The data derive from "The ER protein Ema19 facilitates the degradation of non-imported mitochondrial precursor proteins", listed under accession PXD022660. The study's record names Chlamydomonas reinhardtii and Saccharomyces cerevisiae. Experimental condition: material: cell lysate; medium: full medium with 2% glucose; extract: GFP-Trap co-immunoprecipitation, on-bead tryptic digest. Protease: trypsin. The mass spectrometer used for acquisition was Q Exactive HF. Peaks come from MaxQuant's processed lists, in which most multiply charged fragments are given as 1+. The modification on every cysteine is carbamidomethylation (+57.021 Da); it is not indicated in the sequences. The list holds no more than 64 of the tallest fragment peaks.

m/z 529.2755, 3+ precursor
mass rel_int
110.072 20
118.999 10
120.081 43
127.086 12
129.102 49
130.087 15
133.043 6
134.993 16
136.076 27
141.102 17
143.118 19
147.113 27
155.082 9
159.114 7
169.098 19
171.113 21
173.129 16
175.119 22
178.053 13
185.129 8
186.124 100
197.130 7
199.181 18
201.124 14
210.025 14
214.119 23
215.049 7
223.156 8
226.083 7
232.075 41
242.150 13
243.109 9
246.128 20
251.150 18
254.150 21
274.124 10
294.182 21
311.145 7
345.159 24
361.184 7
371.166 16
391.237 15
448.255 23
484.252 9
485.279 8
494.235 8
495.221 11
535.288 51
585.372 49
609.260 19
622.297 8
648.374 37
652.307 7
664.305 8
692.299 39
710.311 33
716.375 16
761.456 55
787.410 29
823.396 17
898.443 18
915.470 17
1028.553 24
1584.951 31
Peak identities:
- y1, 147.113
- y2, 294.182
- y6, 716.375
- y7, 787.410
- y8, 915.470
- y9, 1028.553
- b2, 214.119
- y1-H2O, 129.102
- y1-NH3, 130.087
- y8-NH3, 898.443
- a2, 186.124
- int. ACI, 345.159
- imm. H, 110.072
- imm. F, 120.081
- imm. C(cam), 133.043
Peptide call: NVACIIQAGHDIFK
Est. probability: 99%
Modified residues: only the fixed ones | Mass error: -2.3 ppm | Bond coverage: 7 of 13 | Protein: Transcription elongation factor SPT5 (SPT5, P27692) | Precursor neutral mass: 1584.805 Da | Order not shown by the fragments: N1-V2, A3-I5, G9-I12